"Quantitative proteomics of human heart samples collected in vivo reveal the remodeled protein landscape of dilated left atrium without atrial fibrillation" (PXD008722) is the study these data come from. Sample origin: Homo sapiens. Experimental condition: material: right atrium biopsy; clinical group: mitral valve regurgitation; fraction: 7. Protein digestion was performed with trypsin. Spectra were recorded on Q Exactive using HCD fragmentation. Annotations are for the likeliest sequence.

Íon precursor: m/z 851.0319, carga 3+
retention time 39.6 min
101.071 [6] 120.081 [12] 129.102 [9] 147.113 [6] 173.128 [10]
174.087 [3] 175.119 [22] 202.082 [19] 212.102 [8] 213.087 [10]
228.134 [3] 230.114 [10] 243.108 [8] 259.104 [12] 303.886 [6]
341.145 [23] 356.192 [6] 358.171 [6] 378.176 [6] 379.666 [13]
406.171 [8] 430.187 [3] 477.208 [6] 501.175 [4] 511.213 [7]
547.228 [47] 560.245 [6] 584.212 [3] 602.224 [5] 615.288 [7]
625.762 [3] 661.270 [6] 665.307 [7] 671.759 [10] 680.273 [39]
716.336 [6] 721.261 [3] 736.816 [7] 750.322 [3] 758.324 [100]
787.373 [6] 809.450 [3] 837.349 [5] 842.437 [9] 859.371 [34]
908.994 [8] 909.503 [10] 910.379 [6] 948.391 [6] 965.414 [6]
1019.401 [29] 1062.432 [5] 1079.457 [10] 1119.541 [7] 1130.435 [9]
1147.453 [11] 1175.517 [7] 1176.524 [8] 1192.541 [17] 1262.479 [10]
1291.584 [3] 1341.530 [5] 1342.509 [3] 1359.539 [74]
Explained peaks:
175.119,y(1)+ +R
547.228,y(4)+ +PC[+57.0215]D
661.270,y(5)+ +N
758.324,y(6)+ +P
379.666,y(6)++
859.371,y(7)+ +T
430.187,y(7)++
1019.401,y(8)+ +C[+57.0215]
1147.453,y(9)+ +Q
1262.479,y(10)+ +D
1359.539,y(11)+ +P
680.273,y(11)++
736.816,y(12)++ +L
202.082,b(2)+ +NS
259.104,b(3)+ +G
406.171,b(4)+ +F
477.208,b(5)+ +A
837.349,b(8)+ +TC[+57.0215]V
965.414,b(9)+ +Q
1079.457,b(10)+ +N
1192.541,b(11)+ +L
1130.435,y(9)-NH3+
1341.530,y(11)-H2O+
1342.509,y(11)-NH3+
671.759,y(11)-NH3++
560.245,b(6)-H2O+
721.261,b(7)-NH3+
948.391,b(9)-NH3+
1062.432,b(10)-NH3+
174.087,a(2)+
378.176,a(4)+
212.102,int PN
213.087,int PD
228.134,int VQ
243.108,int QN
341.145,int PDQ
356.192,int QNL
501.175,int PDQC[+57.0215]
584.212,int PNPC[+57.0215]D
602.224,int PDQC[+57.0215]T
101.071,immonium Q
120.081,immonium F
Best hit: NSGFATC[+57.0215]VQNLPDQC[+57.0215]TPNPC[+57.0215]DR [firm, 99%]
Mods: carbamidomethylation on C7, carbamidomethylation on C15 and carbamidomethylation on C20
Calculated mass: 2550.0686 Da
Precursor mass error: +2.1 ppm
Explained intensity: 81%
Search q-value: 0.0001
Neutral mass: 2550.074 Da
Order not shown by the fragments: N1-S2, T6-V8, P19-D21